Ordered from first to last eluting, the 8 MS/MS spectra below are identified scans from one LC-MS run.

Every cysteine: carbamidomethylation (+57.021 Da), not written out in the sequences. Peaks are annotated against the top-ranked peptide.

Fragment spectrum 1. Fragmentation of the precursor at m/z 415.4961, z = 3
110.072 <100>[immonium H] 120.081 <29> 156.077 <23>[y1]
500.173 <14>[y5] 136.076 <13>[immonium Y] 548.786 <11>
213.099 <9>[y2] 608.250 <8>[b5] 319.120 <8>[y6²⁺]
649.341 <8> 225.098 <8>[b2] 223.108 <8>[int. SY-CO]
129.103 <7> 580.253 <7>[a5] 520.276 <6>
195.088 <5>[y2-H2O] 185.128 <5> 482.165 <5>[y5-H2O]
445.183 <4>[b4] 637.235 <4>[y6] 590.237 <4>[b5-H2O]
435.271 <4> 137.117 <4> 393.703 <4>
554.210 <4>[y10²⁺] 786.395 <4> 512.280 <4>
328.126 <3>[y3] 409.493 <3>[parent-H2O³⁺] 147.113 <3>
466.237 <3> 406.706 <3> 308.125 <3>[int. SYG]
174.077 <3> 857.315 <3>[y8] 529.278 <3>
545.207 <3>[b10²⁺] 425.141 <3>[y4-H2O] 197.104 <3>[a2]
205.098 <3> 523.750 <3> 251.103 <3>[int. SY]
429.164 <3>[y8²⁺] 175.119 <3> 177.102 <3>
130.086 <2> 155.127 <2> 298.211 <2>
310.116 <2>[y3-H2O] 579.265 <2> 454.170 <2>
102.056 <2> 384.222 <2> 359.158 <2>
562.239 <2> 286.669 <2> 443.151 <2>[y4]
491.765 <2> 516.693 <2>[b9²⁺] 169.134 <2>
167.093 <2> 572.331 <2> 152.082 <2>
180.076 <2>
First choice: HSYGYHGDDGH
Chance of being right: 0.99
Monoisotopic mass: 1243.4643 Da; Bonds covered: 10 of 10

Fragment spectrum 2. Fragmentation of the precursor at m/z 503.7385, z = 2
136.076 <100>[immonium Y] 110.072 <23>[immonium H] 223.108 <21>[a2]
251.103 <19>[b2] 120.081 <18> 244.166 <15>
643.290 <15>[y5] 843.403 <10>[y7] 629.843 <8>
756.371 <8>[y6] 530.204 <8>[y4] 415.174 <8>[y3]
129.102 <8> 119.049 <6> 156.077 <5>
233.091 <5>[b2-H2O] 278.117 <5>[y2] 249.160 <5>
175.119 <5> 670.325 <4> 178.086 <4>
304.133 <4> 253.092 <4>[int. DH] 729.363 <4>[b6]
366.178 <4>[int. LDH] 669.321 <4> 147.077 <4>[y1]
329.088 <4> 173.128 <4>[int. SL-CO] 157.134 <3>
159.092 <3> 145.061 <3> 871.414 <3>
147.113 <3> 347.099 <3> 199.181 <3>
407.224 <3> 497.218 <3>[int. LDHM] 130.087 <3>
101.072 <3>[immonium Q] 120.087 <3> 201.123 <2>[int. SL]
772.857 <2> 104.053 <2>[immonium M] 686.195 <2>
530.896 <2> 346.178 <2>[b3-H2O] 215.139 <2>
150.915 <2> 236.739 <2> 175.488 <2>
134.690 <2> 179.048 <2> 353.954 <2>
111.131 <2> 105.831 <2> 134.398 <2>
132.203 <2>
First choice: YSLLDHMQ
Chance of being right: 0.99
Monoisotopic mass: 1005.4590 Da; Bonds covered: 7 of 7; Source protein: Gamma-tubulin complex component 3 (TUBGCP3, Q96CW5); Species: Homo sapiens

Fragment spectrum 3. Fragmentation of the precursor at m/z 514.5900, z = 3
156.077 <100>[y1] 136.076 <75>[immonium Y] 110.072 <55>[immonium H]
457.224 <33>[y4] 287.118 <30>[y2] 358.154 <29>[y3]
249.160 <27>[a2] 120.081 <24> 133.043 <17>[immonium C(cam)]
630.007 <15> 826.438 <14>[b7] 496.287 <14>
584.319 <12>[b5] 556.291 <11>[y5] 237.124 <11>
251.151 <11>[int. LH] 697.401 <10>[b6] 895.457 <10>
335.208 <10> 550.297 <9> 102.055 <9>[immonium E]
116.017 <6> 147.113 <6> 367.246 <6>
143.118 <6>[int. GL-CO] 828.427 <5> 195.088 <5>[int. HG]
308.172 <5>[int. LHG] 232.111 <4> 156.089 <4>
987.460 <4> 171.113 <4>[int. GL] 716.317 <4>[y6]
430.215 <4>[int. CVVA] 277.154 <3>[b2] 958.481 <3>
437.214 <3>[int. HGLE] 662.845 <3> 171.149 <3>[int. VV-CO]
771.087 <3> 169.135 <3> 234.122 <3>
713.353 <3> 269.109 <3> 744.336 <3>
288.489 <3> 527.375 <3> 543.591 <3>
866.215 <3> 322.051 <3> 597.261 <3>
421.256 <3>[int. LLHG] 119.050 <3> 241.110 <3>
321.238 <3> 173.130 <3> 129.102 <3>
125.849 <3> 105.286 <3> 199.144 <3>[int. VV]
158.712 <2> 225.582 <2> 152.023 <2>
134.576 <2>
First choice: YLLHGLECVVAMH
Chance of being right: 0.90
Monoisotopic mass: 1540.7530 Da; Bonds covered: 9 of 12; Source protein: Eukaryotic translation initiation factor 5 (EIF5, P55010); Species: Homo sapiens

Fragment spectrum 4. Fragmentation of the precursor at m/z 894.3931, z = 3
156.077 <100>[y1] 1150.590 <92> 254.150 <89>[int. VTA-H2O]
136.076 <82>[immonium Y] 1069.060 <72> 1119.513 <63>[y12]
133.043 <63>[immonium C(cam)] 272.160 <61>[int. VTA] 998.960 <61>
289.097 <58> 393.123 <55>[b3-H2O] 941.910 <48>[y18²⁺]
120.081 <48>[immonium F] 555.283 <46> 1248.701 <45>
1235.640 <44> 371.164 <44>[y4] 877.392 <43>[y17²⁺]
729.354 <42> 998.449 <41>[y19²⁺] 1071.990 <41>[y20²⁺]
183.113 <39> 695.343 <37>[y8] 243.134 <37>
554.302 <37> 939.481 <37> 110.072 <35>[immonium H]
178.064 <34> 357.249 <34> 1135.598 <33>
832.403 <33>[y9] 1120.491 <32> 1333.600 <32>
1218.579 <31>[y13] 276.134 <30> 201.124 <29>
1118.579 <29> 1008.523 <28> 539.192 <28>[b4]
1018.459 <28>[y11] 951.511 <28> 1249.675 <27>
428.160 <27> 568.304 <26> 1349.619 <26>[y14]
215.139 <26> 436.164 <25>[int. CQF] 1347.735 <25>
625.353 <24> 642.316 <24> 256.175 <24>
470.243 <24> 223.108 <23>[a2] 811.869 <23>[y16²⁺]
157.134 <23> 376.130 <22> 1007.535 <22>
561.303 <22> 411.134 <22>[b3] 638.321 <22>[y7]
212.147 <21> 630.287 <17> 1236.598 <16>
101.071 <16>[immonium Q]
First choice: YSCQFIEMCLMVTADHGPAVSGAH
Chance of being right: 0.99
Monoisotopic mass: 2680.1542 Da; Bonds covered: 15 of 23; Source protein: ATP-citrate synthase (ACLY, P53396); Species: Homo sapiens

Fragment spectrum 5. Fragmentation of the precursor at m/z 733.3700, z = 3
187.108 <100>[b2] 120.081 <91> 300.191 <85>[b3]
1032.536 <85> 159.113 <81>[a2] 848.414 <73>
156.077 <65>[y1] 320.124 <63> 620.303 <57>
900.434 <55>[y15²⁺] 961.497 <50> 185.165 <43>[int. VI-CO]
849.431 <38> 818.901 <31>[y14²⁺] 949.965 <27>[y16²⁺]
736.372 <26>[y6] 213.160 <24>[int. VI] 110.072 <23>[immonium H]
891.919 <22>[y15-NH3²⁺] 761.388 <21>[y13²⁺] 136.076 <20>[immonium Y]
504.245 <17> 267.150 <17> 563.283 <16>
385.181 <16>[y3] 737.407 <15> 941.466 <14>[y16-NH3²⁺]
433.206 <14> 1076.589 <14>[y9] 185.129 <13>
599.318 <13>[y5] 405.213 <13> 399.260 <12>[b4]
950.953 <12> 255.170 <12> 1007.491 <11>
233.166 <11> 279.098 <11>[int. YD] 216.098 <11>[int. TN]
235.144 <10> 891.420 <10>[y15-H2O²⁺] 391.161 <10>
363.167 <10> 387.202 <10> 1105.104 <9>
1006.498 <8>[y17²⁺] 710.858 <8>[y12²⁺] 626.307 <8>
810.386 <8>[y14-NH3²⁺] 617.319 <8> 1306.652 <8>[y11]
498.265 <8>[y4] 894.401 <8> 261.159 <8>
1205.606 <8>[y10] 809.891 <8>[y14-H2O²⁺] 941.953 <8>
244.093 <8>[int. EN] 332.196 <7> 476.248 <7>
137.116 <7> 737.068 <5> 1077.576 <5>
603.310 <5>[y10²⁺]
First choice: SVIVYDTNTENILHTLTQH
Chance of being right: 0.90
Monoisotopic mass: 2197.1015 Da; Bonds covered: 14 of 18; Source protein: WD repeat, SAM and U-box domain-containing protein 1 (WDSUB1, Q8N9V3); Species: Homo sapiens

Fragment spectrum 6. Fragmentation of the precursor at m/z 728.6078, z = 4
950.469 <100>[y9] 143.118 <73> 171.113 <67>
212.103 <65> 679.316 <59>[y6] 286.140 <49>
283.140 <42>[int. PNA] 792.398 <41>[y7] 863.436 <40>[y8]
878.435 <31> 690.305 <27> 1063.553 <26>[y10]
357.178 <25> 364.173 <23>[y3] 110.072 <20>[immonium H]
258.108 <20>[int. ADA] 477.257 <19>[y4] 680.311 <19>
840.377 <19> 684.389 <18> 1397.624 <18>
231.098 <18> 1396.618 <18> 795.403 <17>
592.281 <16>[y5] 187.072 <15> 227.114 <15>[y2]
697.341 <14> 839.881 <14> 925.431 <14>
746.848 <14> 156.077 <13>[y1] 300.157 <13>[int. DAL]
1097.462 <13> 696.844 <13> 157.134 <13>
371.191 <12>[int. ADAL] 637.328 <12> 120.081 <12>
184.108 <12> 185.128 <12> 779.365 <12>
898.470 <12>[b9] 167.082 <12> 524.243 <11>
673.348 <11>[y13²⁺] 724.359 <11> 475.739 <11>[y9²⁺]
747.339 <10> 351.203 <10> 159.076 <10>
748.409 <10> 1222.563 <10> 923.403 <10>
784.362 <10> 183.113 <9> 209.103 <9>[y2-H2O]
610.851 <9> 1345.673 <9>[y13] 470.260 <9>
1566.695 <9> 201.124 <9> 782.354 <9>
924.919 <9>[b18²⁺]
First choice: (+43.01)-VADALTNAVAHVDDMPNALSALSDLHAH
Chance of being right: 0.90
Monoisotopic mass: 2910.3930 Da; Bonds covered: 12 of 27; Source protein: Hemoglobin subunit alpha (HBA1, P69905); Species: Homo sapiens

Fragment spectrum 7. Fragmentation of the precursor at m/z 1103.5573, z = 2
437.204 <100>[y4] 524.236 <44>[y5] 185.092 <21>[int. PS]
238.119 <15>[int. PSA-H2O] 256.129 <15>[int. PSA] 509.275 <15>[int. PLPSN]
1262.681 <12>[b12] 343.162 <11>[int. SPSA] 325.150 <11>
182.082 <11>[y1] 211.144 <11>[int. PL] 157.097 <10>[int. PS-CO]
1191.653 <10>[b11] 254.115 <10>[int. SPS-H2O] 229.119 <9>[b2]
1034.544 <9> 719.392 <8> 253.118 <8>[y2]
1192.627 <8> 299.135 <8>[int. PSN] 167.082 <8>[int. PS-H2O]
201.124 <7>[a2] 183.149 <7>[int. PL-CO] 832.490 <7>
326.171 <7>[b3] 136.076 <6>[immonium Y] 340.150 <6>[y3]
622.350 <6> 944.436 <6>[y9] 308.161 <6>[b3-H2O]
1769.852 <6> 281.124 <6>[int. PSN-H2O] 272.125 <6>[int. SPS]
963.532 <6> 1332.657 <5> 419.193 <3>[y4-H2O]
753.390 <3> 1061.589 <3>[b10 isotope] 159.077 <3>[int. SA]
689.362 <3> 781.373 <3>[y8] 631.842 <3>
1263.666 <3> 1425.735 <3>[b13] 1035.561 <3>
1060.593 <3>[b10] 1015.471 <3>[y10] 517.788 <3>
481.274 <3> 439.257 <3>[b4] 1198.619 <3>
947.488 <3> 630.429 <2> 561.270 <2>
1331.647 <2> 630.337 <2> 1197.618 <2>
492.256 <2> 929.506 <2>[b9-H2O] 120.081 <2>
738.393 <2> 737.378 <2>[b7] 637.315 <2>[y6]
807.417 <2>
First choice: EVPLPSNPILMAYGSISPSAY
Chance of being right: 0.99
Monoisotopic mass: 2205.1028 Da; Bonds covered: 14 of 20; Source protein: WD repeat-containing protein 3 (WDR3, Q9UNX4); Species: Homo sapiens

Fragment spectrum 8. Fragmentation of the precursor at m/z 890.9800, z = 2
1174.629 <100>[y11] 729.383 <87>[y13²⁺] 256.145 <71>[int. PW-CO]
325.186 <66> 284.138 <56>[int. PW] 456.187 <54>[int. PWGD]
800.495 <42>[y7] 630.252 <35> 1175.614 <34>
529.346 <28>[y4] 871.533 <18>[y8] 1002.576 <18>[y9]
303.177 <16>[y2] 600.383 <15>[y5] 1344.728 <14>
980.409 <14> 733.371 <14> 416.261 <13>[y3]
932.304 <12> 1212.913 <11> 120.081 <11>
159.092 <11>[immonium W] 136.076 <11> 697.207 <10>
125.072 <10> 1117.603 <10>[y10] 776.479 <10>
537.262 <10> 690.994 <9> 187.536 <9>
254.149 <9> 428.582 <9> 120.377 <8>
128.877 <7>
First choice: (-17.03)-QVIPWGDMASLALLQR
Chance of being right: 0.99
Monoisotopic mass: 1779.9342 Da; Bonds covered: 10 of 15; Source protein: Vacuolar protein sorting-associated protein 29 (VPS29, Q9UBQ0); Species: Homo sapiens

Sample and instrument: The material is from Homo sapiens. The sample: material: formalin-fixed paraffin-embedded tumor tissue; clinical group: diffuse large B-cell lymphoma; mixed: patient tumor and super-SILAC cell line standard; extract: tryptic peptides, strong anion exchange fractionation. Which fragmentation method? HCD.